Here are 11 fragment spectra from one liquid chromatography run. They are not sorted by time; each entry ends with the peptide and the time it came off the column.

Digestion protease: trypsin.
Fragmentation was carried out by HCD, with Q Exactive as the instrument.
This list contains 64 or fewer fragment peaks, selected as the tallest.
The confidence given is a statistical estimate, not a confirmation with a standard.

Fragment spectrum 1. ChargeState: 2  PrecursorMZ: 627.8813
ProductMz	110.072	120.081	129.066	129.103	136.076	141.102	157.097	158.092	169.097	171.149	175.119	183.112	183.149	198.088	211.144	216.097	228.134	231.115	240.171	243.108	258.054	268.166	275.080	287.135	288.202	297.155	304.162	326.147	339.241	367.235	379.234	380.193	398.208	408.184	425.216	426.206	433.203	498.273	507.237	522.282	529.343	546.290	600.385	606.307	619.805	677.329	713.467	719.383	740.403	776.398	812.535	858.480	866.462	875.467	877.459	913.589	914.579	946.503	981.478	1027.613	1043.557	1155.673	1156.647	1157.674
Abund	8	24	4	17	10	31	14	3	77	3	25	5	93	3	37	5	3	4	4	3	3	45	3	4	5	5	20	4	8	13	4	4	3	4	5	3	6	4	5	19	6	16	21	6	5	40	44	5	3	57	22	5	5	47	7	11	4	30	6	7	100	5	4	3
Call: VGANTVLAQIIR, high, 99%
Fragment ions: a2 at 129.103, b2 at 157.097, y1-17 at 158.092, y1 at 175.119, b3 at 228.134, y2 at 288.202, b5-18 at 425.216, b5-17 at 426.206, y4 at 529.343, y5 at 600.385, y6 at 713.467, y7 at 812.535, y8 at 913.589, y9 at 1027.613, y11 at 1155.673
Apparently also in the isolation window: QFDFLVNSMR/2 at m/z 628.81, with y4 at 507.237, y5 at 606.307, y6 at 719.383, y8 at 981.478
RT: 50.5 min

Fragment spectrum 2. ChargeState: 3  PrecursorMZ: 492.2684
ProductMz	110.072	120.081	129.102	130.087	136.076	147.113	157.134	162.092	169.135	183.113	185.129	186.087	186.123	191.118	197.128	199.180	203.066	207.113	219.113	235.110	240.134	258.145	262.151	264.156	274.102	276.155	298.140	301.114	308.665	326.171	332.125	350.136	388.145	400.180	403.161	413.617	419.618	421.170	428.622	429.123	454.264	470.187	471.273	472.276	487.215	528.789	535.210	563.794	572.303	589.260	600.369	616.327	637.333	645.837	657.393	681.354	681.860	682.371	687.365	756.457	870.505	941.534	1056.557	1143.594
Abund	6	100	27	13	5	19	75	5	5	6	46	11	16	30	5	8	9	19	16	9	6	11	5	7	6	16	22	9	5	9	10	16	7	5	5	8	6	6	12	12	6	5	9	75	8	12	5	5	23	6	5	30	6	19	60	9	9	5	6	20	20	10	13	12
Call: IAFSDANVGKPVEK, high, 99%
Fragment ions: imm F at 120.081, y1-18 at 129.102, y1-17 at 130.087, y1 at 147.113, a2 at 157.134, int. PV-28 at 169.135, b2 at 185.129, int. AN at 186.087, int. GK at 186.123, int. AF-28 at 191.118, int. PV at 197.128, int. SD at 203.066, int. FS-28 at 207.113, int. AF at 219.113, int. FS at 235.110, y2-18 at 258.145, int. SDA at 274.102, y2 at 276.155, int. DAN at 301.114, int. PVE at 326.171, int. FSD-18 at 332.125, int. FSD at 350.136, int. SDAN at 388.145, int. DANV at 400.180, int. AFSD at 421.170, y4-18 at 454.264, y9^2 at 471.273, y4 at 472.276, y10^2 at 528.789, y11-17^2 at 563.794, y11^2 at 572.303, y5 at 600.369, y12^2 at 645.837, y6 at 657.393, y13^2 at 681.354, y13^2 13C at 681.860, y7 at 756.457, y8 at 870.505, y9 at 941.534, y10 at 1056.557, y11 at 1143.594
RT: 25.1 min

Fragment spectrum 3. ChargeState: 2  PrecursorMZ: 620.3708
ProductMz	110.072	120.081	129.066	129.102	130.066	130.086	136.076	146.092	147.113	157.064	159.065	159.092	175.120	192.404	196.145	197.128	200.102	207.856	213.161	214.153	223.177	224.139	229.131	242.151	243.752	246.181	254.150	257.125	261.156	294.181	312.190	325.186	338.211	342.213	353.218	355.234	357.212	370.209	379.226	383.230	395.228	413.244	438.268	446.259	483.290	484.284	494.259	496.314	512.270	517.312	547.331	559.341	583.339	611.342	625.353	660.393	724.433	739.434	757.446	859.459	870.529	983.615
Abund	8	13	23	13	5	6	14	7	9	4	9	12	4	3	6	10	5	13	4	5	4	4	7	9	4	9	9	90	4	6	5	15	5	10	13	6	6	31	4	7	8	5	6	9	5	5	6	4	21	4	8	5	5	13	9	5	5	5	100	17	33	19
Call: GAQILPTLAEVK, high, 99%
Fragment ions: b2 at 129.066, y1-18 at 129.102, y1-17 at 130.086, y1 at 147.113, int. AQ at 200.102, int. QI-28 at 214.153, a3 at 229.131, int. QI at 242.151, y2 at 246.181, b3 at 257.125, int. LPT-18 at 294.181, int. LPT at 312.190, a4 at 342.213, int. QIL at 355.234, y3-18 at 357.212, b4 at 370.209, y7^2 at 379.226, int. PTLA at 383.230, y4 at 446.259, b5 at 483.290, int. PTLAE at 512.270, y10-18^2 at 547.331, y5 at 559.341, y11-17^2 at 583.339, int. PTLAEV at 611.342, y6 at 660.393, y7-18 at 739.434, y7 at 757.446, y8 at 870.529, y9 at 983.615
RT: 44.9 min

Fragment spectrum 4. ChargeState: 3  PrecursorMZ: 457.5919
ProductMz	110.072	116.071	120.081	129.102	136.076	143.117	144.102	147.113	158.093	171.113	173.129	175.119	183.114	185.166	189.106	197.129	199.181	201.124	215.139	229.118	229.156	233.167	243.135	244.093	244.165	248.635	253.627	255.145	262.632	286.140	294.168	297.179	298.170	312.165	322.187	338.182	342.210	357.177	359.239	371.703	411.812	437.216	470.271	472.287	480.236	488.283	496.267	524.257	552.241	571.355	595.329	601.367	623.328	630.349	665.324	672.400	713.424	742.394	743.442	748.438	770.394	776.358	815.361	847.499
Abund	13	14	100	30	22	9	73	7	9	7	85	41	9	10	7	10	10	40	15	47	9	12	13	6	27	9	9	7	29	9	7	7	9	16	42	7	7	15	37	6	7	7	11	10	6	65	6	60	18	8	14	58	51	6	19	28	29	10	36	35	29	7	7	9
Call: RHTEVFLEALR, high, 99%
Fragment ions: imm H at 110.072, imm F at 120.081, y1-17 at 158.093, y1 at 175.119, b3-18^2 at 189.106, int. EV-28 at 201.124, int. LE-28 at 215.139, int. EV at 229.118, int. LE at 243.135, b4-18^2 at 253.627, b4^2 at 262.632, b2 at 294.168, b5^2 at 312.165, y3-17 at 342.210, y3 at 359.239, y4-18 at 470.271, y4 at 488.283, b4 at 524.257, a5 at 595.329, y5 at 601.367, b5 at 623.328, a6 at 742.394, y6 at 748.438, b6 at 770.394, y7 at 847.499
RT: 29.4 min

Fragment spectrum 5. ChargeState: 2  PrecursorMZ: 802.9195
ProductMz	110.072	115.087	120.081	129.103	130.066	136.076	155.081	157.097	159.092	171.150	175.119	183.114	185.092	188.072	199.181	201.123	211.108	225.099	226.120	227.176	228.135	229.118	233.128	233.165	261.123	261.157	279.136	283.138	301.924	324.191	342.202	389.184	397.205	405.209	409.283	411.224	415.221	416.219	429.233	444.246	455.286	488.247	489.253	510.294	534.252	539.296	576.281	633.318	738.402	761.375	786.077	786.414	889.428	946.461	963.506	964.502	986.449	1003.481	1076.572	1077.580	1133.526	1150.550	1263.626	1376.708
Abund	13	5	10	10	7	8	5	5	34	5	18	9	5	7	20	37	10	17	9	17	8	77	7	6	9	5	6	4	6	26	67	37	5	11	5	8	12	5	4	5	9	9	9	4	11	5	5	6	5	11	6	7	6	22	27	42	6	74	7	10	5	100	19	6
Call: EVLIFGGQQVETER, high, 99%
Fragment ions: imm F at 120.081, y1 at 175.119, int. LI-28 at 199.181, a2 at 201.123, b2-18 at 211.108, int. LI at 227.176, int. QV at 228.135, b2 at 229.118, b3-18 at 324.191, b3 at 342.202, y3 at 405.209, b4 at 455.286, y4 at 534.252, y5 at 633.318, y13^2 at 738.402, y6 at 761.375, y7 at 889.428, y8 at 946.461, y9-17 at 986.449, y9 at 1003.481, y10-17 at 1133.526, y10 at 1150.550, y11 at 1263.626, y12 at 1376.708
RT: 42.1 min

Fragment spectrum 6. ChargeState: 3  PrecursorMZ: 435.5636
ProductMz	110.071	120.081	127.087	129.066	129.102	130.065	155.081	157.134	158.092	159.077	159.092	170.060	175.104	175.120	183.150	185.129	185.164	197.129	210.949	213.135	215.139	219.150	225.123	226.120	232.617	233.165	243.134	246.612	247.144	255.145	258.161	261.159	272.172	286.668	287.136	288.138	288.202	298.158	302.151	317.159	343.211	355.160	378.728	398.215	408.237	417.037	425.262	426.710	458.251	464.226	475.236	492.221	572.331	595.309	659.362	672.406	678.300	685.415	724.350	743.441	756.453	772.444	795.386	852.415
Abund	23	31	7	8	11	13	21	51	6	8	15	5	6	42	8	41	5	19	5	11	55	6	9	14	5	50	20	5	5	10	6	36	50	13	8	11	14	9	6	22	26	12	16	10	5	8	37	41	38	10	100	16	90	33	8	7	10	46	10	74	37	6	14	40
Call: ELIPGAEHWPR, high, 99%
Fragment ions: imm H at 110.071, y1-17 at 158.092, imm W at 159.092, y1 at 175.120, a2 at 215.139, b2-18 at 225.123, int. PGA at 226.120, b2 at 243.134, y2-17 at 255.145, y2 at 272.172, y4^2 at 298.158, y8^3 at 317.159, int. PGAE at 355.160, y7^2 at 426.710, y3 at 458.251, y8^2 at 475.236, int. PGAEH at 492.221, y4 at 595.309, int. PGAEHW at 678.300, y5 at 724.350, y6 at 795.386, y7 at 852.415
RT: 34.8 min

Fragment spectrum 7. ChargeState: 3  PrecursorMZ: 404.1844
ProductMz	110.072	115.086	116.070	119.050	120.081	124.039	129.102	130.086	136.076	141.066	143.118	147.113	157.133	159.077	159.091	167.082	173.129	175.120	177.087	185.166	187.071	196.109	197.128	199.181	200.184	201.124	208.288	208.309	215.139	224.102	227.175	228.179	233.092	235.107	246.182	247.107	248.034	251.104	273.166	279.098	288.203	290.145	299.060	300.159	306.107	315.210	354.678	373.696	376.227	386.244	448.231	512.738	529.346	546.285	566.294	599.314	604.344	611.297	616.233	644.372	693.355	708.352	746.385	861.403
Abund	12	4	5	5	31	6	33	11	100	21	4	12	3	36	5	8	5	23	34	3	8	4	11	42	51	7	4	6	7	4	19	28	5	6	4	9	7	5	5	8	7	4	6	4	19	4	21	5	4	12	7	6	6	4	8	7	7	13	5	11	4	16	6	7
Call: GEYDFSHEVK, high, 99%
Fragment ions: imm H at 110.072, imm F at 120.081, y1-18 at 129.102, y1-17 at 130.086, imm Y at 136.076, y1 at 147.113, a2 at 159.077, b2 at 187.071, y2 at 246.182, y5^2 at 300.159, y6^2 at 373.696, y8^2 at 512.738, y5 at 599.314, y6 at 746.385, y7 at 861.403
RT: 19.7 min

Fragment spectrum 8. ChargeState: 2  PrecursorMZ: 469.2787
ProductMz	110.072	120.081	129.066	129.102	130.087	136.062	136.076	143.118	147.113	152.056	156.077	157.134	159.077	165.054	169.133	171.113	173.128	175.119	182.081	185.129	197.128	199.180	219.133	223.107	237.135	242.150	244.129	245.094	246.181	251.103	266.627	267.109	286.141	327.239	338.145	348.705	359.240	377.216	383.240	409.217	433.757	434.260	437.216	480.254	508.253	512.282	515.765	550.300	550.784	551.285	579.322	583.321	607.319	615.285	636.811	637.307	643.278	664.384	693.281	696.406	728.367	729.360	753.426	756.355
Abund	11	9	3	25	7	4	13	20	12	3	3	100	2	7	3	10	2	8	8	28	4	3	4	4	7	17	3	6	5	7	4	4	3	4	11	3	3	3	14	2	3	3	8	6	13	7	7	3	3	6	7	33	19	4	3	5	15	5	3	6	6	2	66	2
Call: ALGIAEHVK, high, 99%
Fragment ions: imm H at 110.072, y1-18 at 129.102, y1-17 at 130.087, int. LG-28 at 143.118, y1 at 147.113, a2 at 157.134, int. LG at 171.113, b2 at 185.129, int. HV at 237.135, b3 at 242.150, y2 at 246.181, int. EH at 267.109, int. AEH at 338.145, y6^2 at 348.705, y7^2 at 377.216, y3 at 383.240, y8^2 at 433.757, int. AEHV at 437.216, y4 at 512.282, y5 at 583.321, y6 at 696.406, y7 at 753.426
RT: 16.4 min

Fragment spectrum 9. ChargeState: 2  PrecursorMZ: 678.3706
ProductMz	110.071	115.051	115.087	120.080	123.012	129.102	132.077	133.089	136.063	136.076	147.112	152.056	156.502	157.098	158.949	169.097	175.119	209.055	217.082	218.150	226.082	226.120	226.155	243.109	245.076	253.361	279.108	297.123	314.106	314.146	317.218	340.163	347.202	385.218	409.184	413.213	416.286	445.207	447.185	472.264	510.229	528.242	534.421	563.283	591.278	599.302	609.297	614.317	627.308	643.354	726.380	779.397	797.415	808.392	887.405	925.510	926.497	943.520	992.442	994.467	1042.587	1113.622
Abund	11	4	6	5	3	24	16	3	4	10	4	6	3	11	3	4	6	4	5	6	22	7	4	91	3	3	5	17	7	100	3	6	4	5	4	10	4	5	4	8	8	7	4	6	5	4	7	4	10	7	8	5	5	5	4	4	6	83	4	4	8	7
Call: NQAVPQNSTVVAK, high, 99%
Fragment ions: y1-18 at 129.102, y1 at 147.112, y2 at 218.150, b2-17 at 226.082, int. PQ at 226.120, b2 at 243.109, b3-17 at 297.123, b3 at 314.146, y3 at 317.218, int. PQN at 340.163, a4 at 385.218, b4 at 413.213, y4 at 416.286, y9^2 at 472.264, int. PQNST at 528.242, int. PQNSTV at 627.308, y9-18 at 925.510, y9-17 at 926.497, y9 at 943.520, y10 at 1042.587, y11 at 1113.622
RT: 15.3 min

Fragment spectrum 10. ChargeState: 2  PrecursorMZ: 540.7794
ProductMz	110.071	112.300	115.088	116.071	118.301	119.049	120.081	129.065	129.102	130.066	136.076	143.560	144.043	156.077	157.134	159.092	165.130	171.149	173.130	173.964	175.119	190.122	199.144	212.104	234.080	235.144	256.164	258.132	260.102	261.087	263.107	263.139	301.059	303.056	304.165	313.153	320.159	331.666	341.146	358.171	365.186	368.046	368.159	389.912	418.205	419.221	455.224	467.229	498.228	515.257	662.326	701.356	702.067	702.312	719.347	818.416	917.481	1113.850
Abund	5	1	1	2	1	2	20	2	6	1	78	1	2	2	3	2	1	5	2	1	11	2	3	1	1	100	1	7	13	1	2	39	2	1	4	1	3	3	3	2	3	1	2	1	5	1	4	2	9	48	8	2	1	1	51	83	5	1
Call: YVVGFPGGER, high, 99%
Fragment ions: imm F at 120.081, imm Y at 136.076, int. VV-28 at 171.149, y1 at 175.119, int. VV at 199.144, int. PGG at 212.104, a2 at 235.144, int. VVG at 256.164, y5^2 at 258.132, b2 at 263.139, y2 at 304.165, y6^2 at 331.666, int. PGGE at 341.146, y4 at 418.205, y5-17 at 498.228, y5 at 515.257, y6 at 662.326, y7 at 719.347, y8 at 818.416, y9 at 917.481
RT: 32.1 min

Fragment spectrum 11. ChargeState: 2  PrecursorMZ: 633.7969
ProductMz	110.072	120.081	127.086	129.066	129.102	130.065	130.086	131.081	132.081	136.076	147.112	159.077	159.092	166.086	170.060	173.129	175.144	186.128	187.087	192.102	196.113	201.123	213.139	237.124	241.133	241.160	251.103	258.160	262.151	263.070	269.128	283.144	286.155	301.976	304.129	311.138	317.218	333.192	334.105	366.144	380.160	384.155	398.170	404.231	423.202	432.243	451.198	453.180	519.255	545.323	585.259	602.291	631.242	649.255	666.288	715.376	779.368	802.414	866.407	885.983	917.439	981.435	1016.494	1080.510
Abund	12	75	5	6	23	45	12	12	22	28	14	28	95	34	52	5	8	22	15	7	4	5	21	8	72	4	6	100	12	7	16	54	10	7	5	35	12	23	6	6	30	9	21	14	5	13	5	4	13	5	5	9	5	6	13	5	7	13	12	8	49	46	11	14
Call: WVDSIM(+15.99)DAWK, high, 99%
Fragment ions: y1-18 at 129.102, y1-17 at 130.086, y1 at 147.112, imm W at 159.092, a2 at 258.160, b2 at 286.155, y2 at 333.192, int. M(+15.99)DA at 334.105, y3 at 404.231, y4 at 519.255, y5-64 at 602.291, y5 at 666.288, y6-64 at 715.376, y6 at 779.368, y7-64 at 802.414, y7 at 866.407, y8-64 at 917.439, y8 at 981.435, y9 at 1080.510
RT: 43.2 min